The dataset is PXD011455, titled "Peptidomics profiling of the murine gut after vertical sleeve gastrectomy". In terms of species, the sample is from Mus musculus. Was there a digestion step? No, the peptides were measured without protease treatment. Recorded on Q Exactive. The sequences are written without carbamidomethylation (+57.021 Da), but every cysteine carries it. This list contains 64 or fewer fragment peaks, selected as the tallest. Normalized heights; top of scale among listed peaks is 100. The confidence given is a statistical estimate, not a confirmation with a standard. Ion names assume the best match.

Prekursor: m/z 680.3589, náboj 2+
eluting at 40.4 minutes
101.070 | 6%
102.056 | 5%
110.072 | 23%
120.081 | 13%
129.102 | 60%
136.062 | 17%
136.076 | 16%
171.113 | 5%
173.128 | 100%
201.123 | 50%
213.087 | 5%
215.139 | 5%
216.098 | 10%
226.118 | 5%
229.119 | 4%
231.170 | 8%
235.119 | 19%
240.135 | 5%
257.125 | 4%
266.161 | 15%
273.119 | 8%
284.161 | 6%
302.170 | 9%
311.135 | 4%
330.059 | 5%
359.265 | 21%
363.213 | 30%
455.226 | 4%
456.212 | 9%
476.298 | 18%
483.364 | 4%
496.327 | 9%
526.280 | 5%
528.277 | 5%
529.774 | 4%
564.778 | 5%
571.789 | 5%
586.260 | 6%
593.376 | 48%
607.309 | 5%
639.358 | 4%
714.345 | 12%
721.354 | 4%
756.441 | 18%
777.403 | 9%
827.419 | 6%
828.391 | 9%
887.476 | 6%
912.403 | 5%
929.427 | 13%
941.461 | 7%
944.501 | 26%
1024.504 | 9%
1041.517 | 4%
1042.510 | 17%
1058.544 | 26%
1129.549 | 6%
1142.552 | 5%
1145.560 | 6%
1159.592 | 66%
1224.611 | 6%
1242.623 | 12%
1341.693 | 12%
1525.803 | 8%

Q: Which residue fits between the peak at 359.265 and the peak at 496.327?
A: Between the peaks lies a gap of 137.062, matching histidine (H), for which the residue mass is 137.059.

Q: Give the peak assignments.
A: Imm-H = 110.072, Imm-Y = 136.076, a2 = 173.128, b2 = 201.123, internal LT = 215.139, internal TN = 216.098, y2 = 231.170, internal PH = 235.119, internal HK = 266.161, internal TNG = 273.119, b3-H2O = 284.161, b3 = 302.170, y3 = 359.265, internal PHK = 363.213, b5-H2O = 455.226, b5-NH3 = 456.212, internal PHKL = 476.298, y4 = 496.327, internal YPHK = 526.280, y9^2 = 529.774, y10-NH3^2 = 571.789, b6-H2O = 586.260, y5 = 593.376, y6 = 756.441, y7 = 887.476, y8 = 944.501, y9-NH3 = 1041.517, y9 = 1058.544, b10 = 1129.549, y10 = 1159.592, b11-H2O = 1224.611, b11 = 1242.623

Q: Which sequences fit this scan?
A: SLTNGMYPHKLV
Probability: 0.99
Other candidates: none found

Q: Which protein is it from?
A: Large ribosomal subunit protein eL6 (Rpl6, P47911), residues 284 to 295.

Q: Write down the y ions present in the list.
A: y2, y3, y4, y5, y6, y7, y8, y9 and y10.

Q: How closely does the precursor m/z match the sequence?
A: Expected m/z 680.3581; deviation +1.2 ppm.